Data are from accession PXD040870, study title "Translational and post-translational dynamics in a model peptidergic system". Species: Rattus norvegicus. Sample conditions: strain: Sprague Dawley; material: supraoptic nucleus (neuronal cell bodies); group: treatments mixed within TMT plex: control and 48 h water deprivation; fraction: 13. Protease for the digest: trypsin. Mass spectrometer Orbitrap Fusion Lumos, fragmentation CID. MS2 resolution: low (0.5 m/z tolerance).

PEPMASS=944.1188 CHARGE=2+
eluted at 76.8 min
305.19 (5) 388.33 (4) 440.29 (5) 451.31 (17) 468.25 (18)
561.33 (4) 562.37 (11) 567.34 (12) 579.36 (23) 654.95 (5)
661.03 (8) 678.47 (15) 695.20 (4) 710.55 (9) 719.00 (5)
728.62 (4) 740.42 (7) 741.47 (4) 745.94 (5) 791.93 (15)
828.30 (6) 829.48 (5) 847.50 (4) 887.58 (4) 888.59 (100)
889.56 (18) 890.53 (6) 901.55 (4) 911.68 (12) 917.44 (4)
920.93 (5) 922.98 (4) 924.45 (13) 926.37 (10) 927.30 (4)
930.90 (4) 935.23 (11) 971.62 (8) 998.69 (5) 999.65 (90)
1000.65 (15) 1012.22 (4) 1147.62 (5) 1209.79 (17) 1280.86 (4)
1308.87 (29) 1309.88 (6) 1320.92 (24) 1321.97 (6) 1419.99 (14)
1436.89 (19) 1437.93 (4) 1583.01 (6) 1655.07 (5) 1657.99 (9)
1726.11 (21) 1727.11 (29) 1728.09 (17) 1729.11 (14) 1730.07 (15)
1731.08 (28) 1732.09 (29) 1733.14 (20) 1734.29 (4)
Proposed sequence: (+304.21)-YVK(+304.21)PLVQK(+304.21), 99%
Molecular formula: C71[13C]21H154N14[15N]6O20; Monoisotopic mass: 1886.2175 Da; Share of listed intensity explained: 59%; Bonds covered: 6 of 7; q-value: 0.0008; Measured neutral mass: 1886.223 Da
Fragment ions: y1 at 451.31 | y2 at 579.36 | y3 at 678.47 | y5 at 888.59 | y6 at 1320.92 | y6^2 at 661.03 | y7 at 1419.99 | y7^2 at 710.55 | b1 at 468.25 | b2 at 567.34 | b3 at 999.65 | b5 at 1209.79 | b6 at 1308.87 | b6^2 at 654.95 | b7 at 1436.89 | b7^2 at 719.00 | y2-H2O at 561.33 | y2-NH3 at 562.37 | a1 at 440.29 | a3 at 971.62 | a6 at 1280.86 | p-H2O^2 at 935.23 | y5 13C at 889.56 | b3 13C at 1000.65 | b6 13C at 1309.88 | y6 13C at 1321.97 | b7 13C at 1437.93